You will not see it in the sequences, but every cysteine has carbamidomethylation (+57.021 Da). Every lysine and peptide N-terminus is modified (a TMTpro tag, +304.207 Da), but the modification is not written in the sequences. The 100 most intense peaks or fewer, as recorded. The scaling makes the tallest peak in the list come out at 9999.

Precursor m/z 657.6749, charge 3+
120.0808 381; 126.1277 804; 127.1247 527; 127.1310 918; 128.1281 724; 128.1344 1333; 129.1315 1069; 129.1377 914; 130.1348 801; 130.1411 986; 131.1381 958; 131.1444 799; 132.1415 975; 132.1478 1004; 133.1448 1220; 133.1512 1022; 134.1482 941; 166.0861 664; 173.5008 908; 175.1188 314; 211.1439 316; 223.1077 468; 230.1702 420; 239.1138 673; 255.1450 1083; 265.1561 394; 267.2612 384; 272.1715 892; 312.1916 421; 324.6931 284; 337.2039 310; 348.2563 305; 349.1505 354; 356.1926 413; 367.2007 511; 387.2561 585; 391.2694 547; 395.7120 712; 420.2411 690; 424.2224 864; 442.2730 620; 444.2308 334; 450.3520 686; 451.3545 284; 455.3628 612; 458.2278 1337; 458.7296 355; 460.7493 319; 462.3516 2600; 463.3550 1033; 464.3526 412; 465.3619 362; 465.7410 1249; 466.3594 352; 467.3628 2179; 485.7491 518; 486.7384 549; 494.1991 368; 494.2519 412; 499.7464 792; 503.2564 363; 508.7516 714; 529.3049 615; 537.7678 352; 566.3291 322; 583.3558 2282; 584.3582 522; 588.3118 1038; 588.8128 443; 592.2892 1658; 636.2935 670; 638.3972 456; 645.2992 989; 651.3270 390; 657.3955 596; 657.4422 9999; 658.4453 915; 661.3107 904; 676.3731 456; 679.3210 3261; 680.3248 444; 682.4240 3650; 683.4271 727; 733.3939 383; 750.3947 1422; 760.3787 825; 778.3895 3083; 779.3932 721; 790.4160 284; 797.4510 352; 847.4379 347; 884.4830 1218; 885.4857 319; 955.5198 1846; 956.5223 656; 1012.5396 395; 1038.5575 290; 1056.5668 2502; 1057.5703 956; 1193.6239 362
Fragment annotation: 126.13 = reporter; 127.12 = reporter; 127.13 = reporter; 128.13 = reporter; 128.13 = reporter; 129.13 = reporter; 129.14 = reporter; 130.13 = reporter; 130.14 = reporter; 131.14 = reporter; 131.14 = reporter; 132.14 = reporter; 132.15 = reporter; 133.14 = reporter; 133.15 = reporter; 134.15 = reporter; 175.12 = y(1); 211.14 = int PL; 239.11 = int HT; 255.15 = y(2)-NH3; 272.17 = y(2); 312.19 = int PLT; 356.19 = y(3)-NH3; 420.24 = b(1); 458.23 = b(6)^2; 458.73 = b(6)^2 iso1; 499.75 = b(7)-H2O^2; 508.75 = b(7)^2; 566.33 = y(5)-NH3; 583.36 = y(5); 584.36 = y(5) iso1; 588.31 = y(11)-H2O^2; 588.81 = y(11)-H2O^2 iso1; 592.29 = b(3); 636.29 = b(10)-H2O^2; 645.30 = b(10)^2; 651.33 = a(4); 661.31 = b(4)-H2O; 679.32 = b(4); 680.32 = b(4) iso1; 682.42 = y(6); 683.43 = y(6) iso1; 750.39 = a(5); 760.38 = b(5)-H2O; 778.39 = b(5); 779.39 = b(5) iso1; 797.45 = y(7); 884.48 = y(8); 885.49 = y(8) iso1; 955.52 = y(9); 956.52 = y(9) iso1; 1038.56 = y(10)-H2O; 1056.57 = y(10); 1057.57 = y(10) iso1; 1193.62 = y(11)
First choice: DGDSVHTASDVPLTPR
Reliability: confident
Other candidates: none
Elemental formula: C77[13C]7H136N22[15N]2O30
Precursor mass error: -0.1 ppm
Share of listed intensity explained: 60%
Cleavages seen: 12 of 15
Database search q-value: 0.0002
From protein: Synaptotagmin-17 (Syt17, Q62807)
Organism: Rattus norvegicus
Residues the ladder does not order: G2-D3, P12-T14

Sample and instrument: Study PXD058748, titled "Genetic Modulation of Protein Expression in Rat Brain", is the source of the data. The sample was sourced from Rattus norvegicus. Conditions of this sample: material: whole brain. Digestion protease: trypsin. MS2 spectra: HCD, acquired on Orbitrap Fusion.